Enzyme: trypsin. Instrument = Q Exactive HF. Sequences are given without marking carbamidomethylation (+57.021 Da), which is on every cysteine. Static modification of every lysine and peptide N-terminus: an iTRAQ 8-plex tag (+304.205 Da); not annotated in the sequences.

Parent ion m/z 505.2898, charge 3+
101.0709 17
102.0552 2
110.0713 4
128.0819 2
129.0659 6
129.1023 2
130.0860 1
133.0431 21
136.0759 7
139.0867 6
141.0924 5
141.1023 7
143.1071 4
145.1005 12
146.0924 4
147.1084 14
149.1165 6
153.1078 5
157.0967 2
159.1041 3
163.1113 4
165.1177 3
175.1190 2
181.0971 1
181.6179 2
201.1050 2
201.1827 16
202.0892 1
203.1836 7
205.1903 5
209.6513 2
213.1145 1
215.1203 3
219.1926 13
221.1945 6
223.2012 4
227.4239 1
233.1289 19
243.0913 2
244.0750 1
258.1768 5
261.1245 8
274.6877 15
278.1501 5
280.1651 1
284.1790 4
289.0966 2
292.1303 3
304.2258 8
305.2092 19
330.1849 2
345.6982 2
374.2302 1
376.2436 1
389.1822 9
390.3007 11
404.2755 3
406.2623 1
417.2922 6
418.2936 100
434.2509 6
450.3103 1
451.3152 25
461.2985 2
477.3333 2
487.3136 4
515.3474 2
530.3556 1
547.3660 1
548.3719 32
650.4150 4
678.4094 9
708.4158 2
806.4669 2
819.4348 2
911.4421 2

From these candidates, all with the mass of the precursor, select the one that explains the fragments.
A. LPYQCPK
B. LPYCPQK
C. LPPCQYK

A, sequence LPYQCPK. Ion types: b and y; matched: 7 for A, 4 for B and 3 for C.

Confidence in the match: 0.99
Annotation: immonium Q at 101.0709 | immonium C(cam) at 133.0431 | immonium Y at 136.0759 | y(2)++ at 274.6877 | cleaved tag at 305.2092 | internal PYQ at 389.1822 | a(1) at 390.3007 | b(1) at 418.2936 | y(1) at 451.3152 | b(2) at 515.3474 | y(2)-H2O at 530.3556 | y(2) at 548.3719 | a(3) at 650.4150 | b(3) at 678.4094 | b(4) at 806.4669 | y(4)-NH3 at 819.4348